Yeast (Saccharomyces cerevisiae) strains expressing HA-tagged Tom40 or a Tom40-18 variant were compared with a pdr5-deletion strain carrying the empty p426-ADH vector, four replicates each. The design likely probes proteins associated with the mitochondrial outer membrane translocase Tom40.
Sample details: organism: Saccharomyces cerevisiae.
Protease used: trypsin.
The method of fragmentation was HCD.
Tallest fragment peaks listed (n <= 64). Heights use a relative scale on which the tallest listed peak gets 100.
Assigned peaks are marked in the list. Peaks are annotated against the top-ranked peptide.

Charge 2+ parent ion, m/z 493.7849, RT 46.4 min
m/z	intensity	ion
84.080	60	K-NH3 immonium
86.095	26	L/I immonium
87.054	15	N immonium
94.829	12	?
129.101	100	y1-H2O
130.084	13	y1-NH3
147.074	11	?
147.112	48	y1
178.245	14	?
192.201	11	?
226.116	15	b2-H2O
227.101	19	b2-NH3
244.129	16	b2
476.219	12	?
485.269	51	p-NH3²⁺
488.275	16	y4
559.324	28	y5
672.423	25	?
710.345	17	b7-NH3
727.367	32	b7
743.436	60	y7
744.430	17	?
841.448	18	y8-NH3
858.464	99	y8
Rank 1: KDALANNIK
P(correct): 99%
Other candidates: none in contention
Mods: none; Cleavages seen: 6 of 8